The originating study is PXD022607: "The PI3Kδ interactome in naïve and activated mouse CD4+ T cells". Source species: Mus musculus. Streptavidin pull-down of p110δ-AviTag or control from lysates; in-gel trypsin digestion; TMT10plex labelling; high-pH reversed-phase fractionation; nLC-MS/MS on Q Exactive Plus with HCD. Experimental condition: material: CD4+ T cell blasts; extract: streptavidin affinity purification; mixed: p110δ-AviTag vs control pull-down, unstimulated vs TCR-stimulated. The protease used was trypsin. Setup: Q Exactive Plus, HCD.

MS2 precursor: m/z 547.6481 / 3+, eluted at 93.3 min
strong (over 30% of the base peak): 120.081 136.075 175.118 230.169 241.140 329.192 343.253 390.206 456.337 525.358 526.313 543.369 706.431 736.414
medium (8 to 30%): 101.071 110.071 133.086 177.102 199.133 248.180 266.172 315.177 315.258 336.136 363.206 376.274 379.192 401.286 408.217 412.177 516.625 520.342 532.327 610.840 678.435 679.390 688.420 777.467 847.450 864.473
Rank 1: [TMT6plex]-IISYAQGFMLLR
Match confidence: 0.99
Mods: a TMT 6/10/11-plex tag on the N-terminus
Precursor error: -6.0 ppm
Bond coverage: 10 of 11
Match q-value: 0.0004
Protein: 6-phosphogluconate dehydrogenase, decarboxylating (Pgd, Q9DCD0)
Position in protein: 332-343
Taxon: Mus musculus
Precursor neutral mass: 1639.922 Da
Peak labels:
m/z 136.075: imm. Y
m/z 543.369: b3
m/z 230.169: cleaved tag
m/z 120.081: imm. F
m/z 736.414: y6
m/z 175.118: y1
m/z 706.431: b4
m/z 525.358: b3-H2O
m/z 343.253: b1
m/z 456.337: b2
m/z 532.327: y4
m/z 688.420: b4-H2O
m/z 777.467: b5
m/z 401.286: y3
m/z 315.258: a1
m/z 679.390: y5
m/z 101.071: imm. Q
m/z 678.435: a4
m/z 847.450: y7-NH3
m/z 864.473: y7
m/z 336.136: int. GFM